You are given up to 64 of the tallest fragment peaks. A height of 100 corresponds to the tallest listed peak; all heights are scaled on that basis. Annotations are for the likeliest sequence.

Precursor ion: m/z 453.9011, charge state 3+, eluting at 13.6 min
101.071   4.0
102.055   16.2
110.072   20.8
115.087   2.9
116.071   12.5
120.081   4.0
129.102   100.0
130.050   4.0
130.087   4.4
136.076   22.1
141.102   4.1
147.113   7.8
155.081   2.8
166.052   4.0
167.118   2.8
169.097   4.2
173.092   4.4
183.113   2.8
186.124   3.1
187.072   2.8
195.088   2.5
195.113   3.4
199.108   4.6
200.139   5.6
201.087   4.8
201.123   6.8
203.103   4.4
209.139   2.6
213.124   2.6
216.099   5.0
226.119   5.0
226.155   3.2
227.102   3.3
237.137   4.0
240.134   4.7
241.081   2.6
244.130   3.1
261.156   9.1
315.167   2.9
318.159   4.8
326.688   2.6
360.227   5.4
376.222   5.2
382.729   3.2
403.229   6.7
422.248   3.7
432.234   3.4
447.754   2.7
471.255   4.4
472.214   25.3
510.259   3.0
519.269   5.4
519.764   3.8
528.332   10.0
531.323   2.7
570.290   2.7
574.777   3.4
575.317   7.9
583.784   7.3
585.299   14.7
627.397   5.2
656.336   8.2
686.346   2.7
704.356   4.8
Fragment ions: 147.113 (y1), 261.156 (y2), 360.227 (y3), 575.317 (y5), 704.356 (y6), 472.214 (b4), 585.299 (b5), 656.336 (b6), 129.102 (y1-H2O), 130.087 (y1-NH3), 244.130 (y2-NH3), 471.255 (y4-NH3), 686.346 (y6-H2O), 102.055 (a1), 315.167 (internal SQV), 101.071 (imm. Q)
Interpretation: ERADIAESQVNK
P(correct): 99%
Modified residues: none
Elemental formula: C55H94N18O22
Calculated monoisotopic mass: 1358.6790 Da
Precursor mass error: +1.8 ppm
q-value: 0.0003
Observed mass: 1358.681 Da

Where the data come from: Sample species: Siniperca chuatsi. Sample conditions: material: fermented fish (Chouguiyu); treatment: spontaneous fermentation; time: 8 days fermentation; extract: peptide extract (0.01 M HCl, ethanol deproteinised). No enzymatic digestion preceded the measurement of these peptides. Fragmentation was carried out by HCD, with Q Exactive HF as the instrument.